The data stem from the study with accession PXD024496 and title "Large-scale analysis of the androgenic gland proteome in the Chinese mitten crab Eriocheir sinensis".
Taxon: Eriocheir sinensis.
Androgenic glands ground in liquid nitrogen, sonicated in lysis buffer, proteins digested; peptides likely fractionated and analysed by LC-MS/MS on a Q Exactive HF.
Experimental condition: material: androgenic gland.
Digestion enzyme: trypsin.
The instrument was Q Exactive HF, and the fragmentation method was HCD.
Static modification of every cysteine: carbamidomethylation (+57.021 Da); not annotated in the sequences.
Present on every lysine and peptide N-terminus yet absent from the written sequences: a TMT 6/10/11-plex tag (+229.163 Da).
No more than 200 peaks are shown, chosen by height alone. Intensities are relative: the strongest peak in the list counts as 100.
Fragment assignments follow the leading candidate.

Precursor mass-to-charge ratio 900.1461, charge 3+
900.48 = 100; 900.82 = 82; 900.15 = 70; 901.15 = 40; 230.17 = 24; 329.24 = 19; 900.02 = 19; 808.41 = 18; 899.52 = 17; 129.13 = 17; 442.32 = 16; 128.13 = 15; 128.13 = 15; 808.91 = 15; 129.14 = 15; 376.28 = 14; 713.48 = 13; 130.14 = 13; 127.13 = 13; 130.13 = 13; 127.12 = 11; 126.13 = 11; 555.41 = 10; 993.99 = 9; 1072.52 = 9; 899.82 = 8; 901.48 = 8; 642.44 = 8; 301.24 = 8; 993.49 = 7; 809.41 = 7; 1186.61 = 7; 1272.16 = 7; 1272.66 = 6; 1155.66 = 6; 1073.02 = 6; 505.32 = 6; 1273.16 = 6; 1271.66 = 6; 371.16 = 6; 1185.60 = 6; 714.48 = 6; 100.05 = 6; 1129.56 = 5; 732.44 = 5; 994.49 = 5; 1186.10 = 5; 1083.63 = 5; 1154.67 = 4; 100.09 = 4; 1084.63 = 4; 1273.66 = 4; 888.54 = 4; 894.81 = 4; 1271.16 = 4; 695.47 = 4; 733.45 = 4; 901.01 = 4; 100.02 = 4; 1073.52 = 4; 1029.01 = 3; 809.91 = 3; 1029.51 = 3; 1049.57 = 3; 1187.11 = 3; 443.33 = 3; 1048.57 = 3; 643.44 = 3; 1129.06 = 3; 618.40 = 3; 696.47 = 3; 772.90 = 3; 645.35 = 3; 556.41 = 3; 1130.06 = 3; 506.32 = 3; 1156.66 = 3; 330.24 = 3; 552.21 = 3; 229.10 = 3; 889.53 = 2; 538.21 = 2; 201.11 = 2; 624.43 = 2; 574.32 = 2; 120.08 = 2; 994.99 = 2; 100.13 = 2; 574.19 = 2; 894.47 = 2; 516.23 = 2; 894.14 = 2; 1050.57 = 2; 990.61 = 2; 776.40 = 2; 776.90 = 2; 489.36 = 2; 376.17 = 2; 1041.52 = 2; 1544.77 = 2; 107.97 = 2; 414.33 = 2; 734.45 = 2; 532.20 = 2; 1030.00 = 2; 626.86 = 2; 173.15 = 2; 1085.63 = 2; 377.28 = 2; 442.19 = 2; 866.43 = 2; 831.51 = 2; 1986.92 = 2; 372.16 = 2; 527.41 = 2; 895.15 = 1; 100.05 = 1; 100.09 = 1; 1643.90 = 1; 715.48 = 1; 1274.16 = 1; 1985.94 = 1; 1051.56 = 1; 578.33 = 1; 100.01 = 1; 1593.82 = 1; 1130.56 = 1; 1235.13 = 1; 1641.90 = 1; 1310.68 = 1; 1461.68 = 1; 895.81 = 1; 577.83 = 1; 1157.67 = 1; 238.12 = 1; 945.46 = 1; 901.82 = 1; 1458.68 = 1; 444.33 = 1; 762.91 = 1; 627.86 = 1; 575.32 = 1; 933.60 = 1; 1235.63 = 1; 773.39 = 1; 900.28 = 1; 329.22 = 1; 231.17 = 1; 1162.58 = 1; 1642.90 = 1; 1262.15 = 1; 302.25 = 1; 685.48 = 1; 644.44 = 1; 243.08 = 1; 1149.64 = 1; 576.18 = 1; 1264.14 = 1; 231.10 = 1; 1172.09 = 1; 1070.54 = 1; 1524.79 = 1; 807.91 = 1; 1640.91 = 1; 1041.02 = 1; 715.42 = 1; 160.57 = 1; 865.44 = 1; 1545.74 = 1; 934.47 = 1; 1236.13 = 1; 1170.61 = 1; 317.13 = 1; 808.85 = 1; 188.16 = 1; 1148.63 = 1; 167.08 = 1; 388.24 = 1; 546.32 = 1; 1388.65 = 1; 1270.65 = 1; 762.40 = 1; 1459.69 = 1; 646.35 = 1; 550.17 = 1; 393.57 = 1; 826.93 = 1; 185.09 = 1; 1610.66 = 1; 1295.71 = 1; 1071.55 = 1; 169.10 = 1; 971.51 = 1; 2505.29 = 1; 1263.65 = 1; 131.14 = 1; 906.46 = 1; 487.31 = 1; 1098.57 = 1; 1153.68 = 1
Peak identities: -
Matches: unidentified
Precursor neutral mass: 2697.416 Da